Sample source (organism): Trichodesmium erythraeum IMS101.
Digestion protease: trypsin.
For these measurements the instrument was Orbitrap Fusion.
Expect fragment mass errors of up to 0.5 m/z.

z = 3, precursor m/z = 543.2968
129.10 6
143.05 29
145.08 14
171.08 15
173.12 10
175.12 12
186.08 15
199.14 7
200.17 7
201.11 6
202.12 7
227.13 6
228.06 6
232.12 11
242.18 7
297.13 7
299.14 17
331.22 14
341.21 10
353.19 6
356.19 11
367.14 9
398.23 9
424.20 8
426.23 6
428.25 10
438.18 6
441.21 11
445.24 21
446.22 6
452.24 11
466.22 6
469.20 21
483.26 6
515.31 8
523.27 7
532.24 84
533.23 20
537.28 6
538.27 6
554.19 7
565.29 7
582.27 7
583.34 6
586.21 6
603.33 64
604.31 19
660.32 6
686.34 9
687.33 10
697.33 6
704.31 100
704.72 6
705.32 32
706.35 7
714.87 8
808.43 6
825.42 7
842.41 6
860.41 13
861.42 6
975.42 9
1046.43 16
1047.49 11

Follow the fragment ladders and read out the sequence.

With a charge of 3+, the precursor at m/z 543.2968 amounts to 1626.869 Da as a neutral molecule.

Start at 19.018 (water plus a proton) and follow the y series from the C-terminus:
y1 175.12: +156.10 = R
y2 232.12: +57.00 = G
y3 331.22: +99.10 = V
y4 445.24: +114.02 = N
y5 532.24: +87.00 = S
y6 603.33: +71.09 = A
y7 704.31: +100.98 = T
y(n) 860.41: +156.10 = a gap (could be R, or G + V, in either order)
y(n) 975.42: +115.01 = D
y(n) 1046.43: +71.01 = A
Last y ion to whole peptide (MH+): 581.45 = residues left unassigned

In the b series, reading runs from the N-terminus and begins at a proton (1.007):
b2 171.08: +170.07 = a gap (could be A + V, or G + L/I, in either order)
b3 242.18: +71.10 = A
b4 356.19: +114.01 = N
b5 469.20: +113.01 = L/I
b6 582.27: +113.07 = L/I
b(n) 825.42: +243.15 = a gap (could be D + K/Q, or E + N, or G + W, or R + S, in either order)

b 825.42 plus y 860.41 differs from the neutral mass plus two protons by 56.95 = G
b 825.42 plus y 704.31 differs from the neutral mass plus two protons by 99.15 = V

Partial sequence: {170.07}ANLLADGVTASNVGR. I and L are not distinguished.

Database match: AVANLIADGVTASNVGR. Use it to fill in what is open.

AV accounts for the 170.07 gap (calc. 170.106).
The peptide's calculated mass is 1626.869 Da.

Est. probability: 99%
Fragment matches:
m/z 143.05: a2
m/z 171.08: b2
m/z 175.12: y1
m/z 232.12: y2
m/z 242.18: b3
m/z 331.22: y3
m/z 356.19: b4
m/z 428.25: y4-NH3
m/z 441.21: a5
m/z 445.24: y4
m/z 446.22: y4 isotope
m/z 452.24: b5-NH3
m/z 469.20: b5
m/z 532.24: y5
m/z 533.23: y5 isotope
m/z 565.29: b6-NH3
m/z 582.27: b6
m/z 603.33: y6
m/z 604.31: y6 isotope
m/z 686.34: y7-H2O
m/z 687.33: y7-NH3
m/z 704.31: y7
m/z 808.43: b9-NH3
m/z 825.42: b9
m/z 842.41: y9-H2O
m/z 860.41: y9
m/z 861.42: y9 isotope
m/z 975.42: y10
m/z 1046.43: y11
m/z 1047.49: y11 isotope